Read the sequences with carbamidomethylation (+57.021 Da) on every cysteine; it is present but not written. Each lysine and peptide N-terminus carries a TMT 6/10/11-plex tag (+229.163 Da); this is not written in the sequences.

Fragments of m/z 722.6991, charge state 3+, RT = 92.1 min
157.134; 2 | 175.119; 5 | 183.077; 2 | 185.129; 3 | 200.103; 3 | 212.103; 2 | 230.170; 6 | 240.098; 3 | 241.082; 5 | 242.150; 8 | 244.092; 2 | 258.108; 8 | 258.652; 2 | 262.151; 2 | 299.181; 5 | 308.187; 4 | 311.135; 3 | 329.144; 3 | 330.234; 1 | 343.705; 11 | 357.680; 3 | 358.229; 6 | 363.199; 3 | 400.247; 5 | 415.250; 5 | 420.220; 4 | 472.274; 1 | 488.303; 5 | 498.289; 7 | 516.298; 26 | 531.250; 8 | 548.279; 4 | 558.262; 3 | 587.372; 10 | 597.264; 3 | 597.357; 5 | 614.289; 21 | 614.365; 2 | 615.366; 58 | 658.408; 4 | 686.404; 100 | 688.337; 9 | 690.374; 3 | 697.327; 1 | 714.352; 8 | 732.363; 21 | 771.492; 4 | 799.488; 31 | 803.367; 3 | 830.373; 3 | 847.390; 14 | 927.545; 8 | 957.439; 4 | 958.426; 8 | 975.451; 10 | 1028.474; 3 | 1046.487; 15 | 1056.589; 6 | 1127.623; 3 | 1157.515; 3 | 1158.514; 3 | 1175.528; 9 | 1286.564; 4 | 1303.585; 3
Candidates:
1) QGTVALQEAQDTM(ox)QGTSR, 0.90
Mods: oxidation on M13; Elemental formula: C84[13C]4H149N26[15N]O34S; Calculated mass: 2165.0586 Da; Intensity explained: 77%; Cleavages seen: 14 of 17; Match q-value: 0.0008; Order not shown by the fragments: Q10-M13
Identified fragments: 686.404 b5, 615.366 b4, 799.488 b6, 516.298 b3, 732.363 y7-CH4SO, 1046.487 y10-CH4SO, 847.390 y8-CH4SO, 587.372 a4, 975.451 y9-CH4SO, 1175.528 y11-CH4SO, 242.150 LQ internal, 927.545 b7, 531.250 y5-NH3, 258.108 QE internal, 498.289 b3-H2O, 358.229 b1, 1056.589 b8, 230.170 tag ion, 415.250 b2, 488.303 a3, 597.357 b4-H2O, 175.119 y1, 658.408 a5, 548.279 y5, 420.220 y4, 771.492 a6, 363.199 y3, 311.135 QEA-H2O internal, 1303.585 y12-CH4SO, 1127.623 b9, 240.098 QE-H2O internal, 329.144 QEA internal, 185.129 AL internal, 200.103 AQ internal, 157.134 AL-CO internal, 244.092 QD internal, 262.151 y2, 330.234 a1

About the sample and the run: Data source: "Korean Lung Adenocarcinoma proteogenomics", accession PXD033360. This one is from Homo sapiens. Experimental condition: material: lung tissue; clinical group: never-smoker lung adenocarcinoma without EGFR or ALK alteration; extract: tryptic peptides, high-pH reversed-phase fraction, global proteome; fraction: 23. Digestion was done with trypsin. MS2 spectra: HCD, acquired on Q Exactive.